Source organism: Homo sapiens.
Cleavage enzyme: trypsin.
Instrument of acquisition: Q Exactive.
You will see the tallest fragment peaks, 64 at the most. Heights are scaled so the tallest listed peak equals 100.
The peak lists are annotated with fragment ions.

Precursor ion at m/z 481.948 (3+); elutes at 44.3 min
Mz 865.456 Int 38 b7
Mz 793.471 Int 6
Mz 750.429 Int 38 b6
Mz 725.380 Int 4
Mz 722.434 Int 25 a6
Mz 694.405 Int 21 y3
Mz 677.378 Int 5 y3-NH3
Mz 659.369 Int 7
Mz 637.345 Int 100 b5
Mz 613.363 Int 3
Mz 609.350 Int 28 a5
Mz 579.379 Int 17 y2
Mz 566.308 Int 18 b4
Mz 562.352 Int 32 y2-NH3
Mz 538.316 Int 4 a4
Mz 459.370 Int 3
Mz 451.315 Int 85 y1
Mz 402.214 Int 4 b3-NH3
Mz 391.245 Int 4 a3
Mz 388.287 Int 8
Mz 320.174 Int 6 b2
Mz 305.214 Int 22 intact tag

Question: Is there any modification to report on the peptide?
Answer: Yes (a TMTpro tag on K9).

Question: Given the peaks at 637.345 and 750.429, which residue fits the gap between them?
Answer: They sit 113.084 apart, and that matches leucine or isoleucine (L/I) (residue mass 113.084).

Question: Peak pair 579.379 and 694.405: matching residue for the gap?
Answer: The gap amounts to 115.026; the matching residue is aspartate (D) at residue mass 115.027.

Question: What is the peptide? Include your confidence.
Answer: YRVFALDQK(+304.21) [99%]

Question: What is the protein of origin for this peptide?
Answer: Complement C4-A (C4A, P0C0L4), residues 158 to 166; the same sequence is also encoded elsewhere (other genes: 1).